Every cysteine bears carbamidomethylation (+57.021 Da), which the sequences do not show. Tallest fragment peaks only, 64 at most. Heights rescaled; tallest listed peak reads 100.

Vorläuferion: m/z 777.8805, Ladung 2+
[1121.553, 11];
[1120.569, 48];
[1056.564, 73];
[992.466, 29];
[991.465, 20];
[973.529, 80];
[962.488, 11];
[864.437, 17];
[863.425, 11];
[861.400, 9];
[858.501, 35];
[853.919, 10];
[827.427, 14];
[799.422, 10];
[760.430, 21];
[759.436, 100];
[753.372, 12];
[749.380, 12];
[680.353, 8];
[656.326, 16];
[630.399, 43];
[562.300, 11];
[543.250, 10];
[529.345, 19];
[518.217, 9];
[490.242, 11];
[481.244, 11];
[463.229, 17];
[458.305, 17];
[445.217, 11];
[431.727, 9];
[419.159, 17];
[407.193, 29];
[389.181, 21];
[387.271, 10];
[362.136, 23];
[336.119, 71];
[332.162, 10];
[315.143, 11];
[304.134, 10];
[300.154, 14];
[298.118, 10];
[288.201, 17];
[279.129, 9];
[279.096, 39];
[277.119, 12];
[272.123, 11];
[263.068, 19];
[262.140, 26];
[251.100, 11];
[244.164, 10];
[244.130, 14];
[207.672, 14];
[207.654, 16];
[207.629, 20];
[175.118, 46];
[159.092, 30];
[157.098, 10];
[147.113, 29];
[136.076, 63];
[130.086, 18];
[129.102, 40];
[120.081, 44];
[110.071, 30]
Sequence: YDGVM[Oxidation]DVETAAVLR [secure]
Mods: oxidation on M5; Precursor error: +4.4 ppm; Explained intensity: 55%; Backbone bonds with an ion: 12 of 13; Precursor neutral mass: 1553.746 Da
Peak assignments: y1 at 175.118, y2 at 288.201, y3 at 387.271, y4 at 458.305, y5 at 529.345, y6 at 630.399, y7 at 759.436, y8 at 858.501, y9 at 973.529, y10 at 1120.569, b2 at 279.096, b3 at 336.119, y10-CH4SO at 1056.564, a2 at 251.100, internal GV-CO at 129.102, internal GV at 157.098, internal TAA at 244.130, internal M[Oxidation]D at 263.068, internal DGV at 272.123, internal GVM[Oxidation] at 304.134, internal VM[Oxidation]D at 362.136, internal DGVM[Oxidation] at 419.159, imm Y at 136.076

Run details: Proteolysis was carried out with trypsin. Mass spectrometer: Q Exactive. Fragmentation method: HCD.